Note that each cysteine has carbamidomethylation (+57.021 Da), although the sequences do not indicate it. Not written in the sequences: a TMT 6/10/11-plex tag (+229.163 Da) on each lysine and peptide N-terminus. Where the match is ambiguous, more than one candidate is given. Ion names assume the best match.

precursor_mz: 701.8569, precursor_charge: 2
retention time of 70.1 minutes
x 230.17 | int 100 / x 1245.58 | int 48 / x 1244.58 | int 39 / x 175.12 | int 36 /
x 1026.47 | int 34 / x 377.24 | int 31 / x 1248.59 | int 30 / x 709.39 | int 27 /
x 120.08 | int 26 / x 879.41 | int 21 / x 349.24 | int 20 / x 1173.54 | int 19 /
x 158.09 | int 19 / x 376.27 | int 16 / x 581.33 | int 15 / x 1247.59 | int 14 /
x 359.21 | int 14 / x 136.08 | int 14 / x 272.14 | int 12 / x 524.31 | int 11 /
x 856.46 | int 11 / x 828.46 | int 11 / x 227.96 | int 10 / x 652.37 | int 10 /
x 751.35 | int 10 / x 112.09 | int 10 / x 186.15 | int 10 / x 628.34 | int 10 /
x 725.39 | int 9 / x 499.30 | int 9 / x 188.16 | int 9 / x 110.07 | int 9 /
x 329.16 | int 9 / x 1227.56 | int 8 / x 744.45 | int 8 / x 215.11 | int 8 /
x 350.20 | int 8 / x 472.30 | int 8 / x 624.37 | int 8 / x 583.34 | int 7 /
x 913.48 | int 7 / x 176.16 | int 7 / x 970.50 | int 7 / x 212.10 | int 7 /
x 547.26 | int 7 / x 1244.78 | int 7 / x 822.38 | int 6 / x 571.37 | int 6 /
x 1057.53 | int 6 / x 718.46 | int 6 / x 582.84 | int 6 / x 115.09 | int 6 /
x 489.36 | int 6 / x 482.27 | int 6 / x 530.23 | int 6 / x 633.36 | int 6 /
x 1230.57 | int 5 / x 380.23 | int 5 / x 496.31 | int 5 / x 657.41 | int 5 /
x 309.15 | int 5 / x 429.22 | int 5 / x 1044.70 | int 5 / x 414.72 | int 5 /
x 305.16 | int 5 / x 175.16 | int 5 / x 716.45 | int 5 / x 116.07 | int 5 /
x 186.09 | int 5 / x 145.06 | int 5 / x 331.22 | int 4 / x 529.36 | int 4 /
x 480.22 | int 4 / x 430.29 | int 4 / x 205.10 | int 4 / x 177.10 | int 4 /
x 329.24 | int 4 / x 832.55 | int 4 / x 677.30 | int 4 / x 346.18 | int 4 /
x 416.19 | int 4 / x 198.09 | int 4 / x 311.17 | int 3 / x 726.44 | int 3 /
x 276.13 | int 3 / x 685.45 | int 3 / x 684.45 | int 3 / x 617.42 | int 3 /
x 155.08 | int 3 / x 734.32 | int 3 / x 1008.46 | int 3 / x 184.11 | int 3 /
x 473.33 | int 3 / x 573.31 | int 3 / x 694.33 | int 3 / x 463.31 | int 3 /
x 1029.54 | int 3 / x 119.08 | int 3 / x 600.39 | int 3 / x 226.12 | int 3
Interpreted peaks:
112.09  imm(R-NH3)
120.08  imm(F)
158.09  y1-NH3
175.12  y1
186.09  internal GAG
215.11  y2-NH3
230.17  cleaved tag
272.14  y3-NH3
276.13  internal FGA
329.16  y4-NH3
346.18  y4
349.24  a1
377.24  b1
416.19  y5-NH3
496.31  a2
524.31  b2
530.23  y7-NH3
547.26  y7
581.33  b3
624.37  a4
652.37  b4
677.30  y8-NH3
694.33  y8
709.39  b5
734.32  y9-NH3
751.35  y9
822.38  y10
828.46  a6
856.46  b6
879.41  y11
913.48  b7
970.50  b8
1008.46  y12-H2O
1026.47  y12
1029.54  a9
1057.53  b9
Possible sequences: {"FFGAGFGGSGGGR": "99%"}
Mods: only the fixed ones | Formula: C61[13C]4H92N17[15N]O17 | Error: +0.0 ppm | Share of listed intensity explained: 50% | Bonds covered: 10 of 12 | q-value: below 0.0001 | Protein: DnaJ-like-2, isoform A (Droj2, Q9VFV9) | Residues: 92-104 | Organism: Drosophila melanogaster | Neutral mass: 1401.699 Da

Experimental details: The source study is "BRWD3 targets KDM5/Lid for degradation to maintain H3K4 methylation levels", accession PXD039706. Species of origin: Drosophila melanogaster. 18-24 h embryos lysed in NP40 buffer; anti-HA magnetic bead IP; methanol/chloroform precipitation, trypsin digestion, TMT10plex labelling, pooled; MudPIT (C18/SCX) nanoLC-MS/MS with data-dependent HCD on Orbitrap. The sample: material: embryos; time: 18-24 h after egg laying; extract: anti-HA immunoprecipitation; mixed conditions: BRWD3-HA IP and Oregon-R control IP, 3 replicates each. Proteins were digested with trypsin. MS instrument: Orbitrap Fusion | fragmentation: HCD.